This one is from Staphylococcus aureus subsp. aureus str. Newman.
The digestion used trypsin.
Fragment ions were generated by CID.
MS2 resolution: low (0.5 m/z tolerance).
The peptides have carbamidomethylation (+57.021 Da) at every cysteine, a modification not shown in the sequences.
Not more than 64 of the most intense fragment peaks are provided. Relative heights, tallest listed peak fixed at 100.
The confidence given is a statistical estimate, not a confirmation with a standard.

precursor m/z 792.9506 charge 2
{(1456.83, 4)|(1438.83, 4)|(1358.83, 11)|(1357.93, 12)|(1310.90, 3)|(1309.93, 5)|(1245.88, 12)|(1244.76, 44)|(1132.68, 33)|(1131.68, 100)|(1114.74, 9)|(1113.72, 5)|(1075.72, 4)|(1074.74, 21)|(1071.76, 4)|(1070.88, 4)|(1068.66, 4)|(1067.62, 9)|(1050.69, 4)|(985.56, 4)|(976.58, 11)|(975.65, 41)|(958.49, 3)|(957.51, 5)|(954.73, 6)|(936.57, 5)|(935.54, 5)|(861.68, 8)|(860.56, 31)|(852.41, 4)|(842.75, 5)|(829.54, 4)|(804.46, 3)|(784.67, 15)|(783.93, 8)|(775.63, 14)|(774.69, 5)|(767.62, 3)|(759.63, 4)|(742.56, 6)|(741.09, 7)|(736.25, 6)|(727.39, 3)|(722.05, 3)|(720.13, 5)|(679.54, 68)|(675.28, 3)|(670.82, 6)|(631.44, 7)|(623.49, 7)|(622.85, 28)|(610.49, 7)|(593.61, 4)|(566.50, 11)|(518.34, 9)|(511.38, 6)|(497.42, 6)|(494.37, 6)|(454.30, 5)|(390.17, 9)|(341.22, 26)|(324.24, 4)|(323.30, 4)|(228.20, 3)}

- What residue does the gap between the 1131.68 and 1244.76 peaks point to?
  The interval measures 113.08 and matches leucine or isoleucine (L/I), residue mass 113.08.

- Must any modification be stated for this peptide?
  No reportable modification.

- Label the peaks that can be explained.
  390.17: y3 | 518.34: y4 | 631.44: y5 | 759.63: y6 | 860.56: y7 | 975.65: y8 | 1074.74: y9 | 1131.68: y10 | 566.50: y10²⁺ | 1244.76: y11 | 622.85: y11²⁺ | 1357.93: y12 | 679.54: y12²⁺ | 228.20: b2 | 341.22: b3 | 454.30: b4 | 511.38: b5 | 610.49: b6 | 954.73: b9 | 1067.62: b10 | 1309.93: b12 | 1438.83: b13 | 742.56: y6-NH3 | 957.51: y8-H2O | 1113.72: y10-H2O | 1114.74: y10-NH3 | 323.30: b3-H2O | 324.24: b3-NH3 | 494.37: b5-NH3 | 1050.69: b10-NH3 | 861.68: y7 13C | 976.58: y8 13C | 1068.66: b10 13C | 1075.72: y9 13C | 1132.68: y10 13C | 1245.88: y11 13C | 1310.90: b12 13C | 1358.83: y12 13C

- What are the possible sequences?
  * NILLGVDTQLKNEK (0.99)

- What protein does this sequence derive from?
  Universal stress protein family protein (NWMN_1600, A0A0H3K8R0), residues 4 to 17.